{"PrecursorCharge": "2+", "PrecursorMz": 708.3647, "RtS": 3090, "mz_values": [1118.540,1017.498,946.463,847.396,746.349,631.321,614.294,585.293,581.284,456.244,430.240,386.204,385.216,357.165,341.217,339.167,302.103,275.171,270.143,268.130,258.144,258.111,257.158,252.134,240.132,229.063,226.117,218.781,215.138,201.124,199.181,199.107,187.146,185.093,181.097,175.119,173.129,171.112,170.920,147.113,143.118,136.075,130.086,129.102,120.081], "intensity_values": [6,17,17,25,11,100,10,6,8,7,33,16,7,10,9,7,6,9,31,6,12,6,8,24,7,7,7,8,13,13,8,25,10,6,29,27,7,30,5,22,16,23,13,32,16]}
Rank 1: LSPTAVTDPMQQK
Conf.: high, 99%
Mods: none; Calculated monoisotopic mass: 1414.7126 Da; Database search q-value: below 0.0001; Protein: Membrane protein insertase YidC (yidC, B4F0U1); Taxon: Proteus mirabilis; Order not shown by the fragments: L1-S2, P9-Q11
Interpreted peaks:
- y1-H2O, 129.102
- y1-NH3, 130.086
- y1, 147.113
- a2, 173.129
- b2, 201.124
- internal PTA-H2O, 252.134
- y2-H2O, 257.158
- y2-NH3, 258.144
- internal PTA, 270.143
- y2, 275.171
- y3-H2O, 385.216
- y3-NH3, 386.204
- y5-NH3, 614.294
- y5, 631.321
- y6, 746.349
- y7, 847.396
- y8, 946.463
- y9, 1017.498
- y10, 1118.540

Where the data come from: Species listed for the study: Candida albicans and Proteus mirabilis HI4320. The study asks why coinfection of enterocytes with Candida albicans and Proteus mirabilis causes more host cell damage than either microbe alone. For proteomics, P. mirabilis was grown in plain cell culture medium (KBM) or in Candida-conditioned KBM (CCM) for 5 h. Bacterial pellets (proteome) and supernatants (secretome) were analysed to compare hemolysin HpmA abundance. Experimental condition: strain: HI4320; medium: KBM cell culture medium; treatment: none (unconditioned medium); time: 5 h. Proteins were digested with trypsin. Data were collected on Q Exactive HF.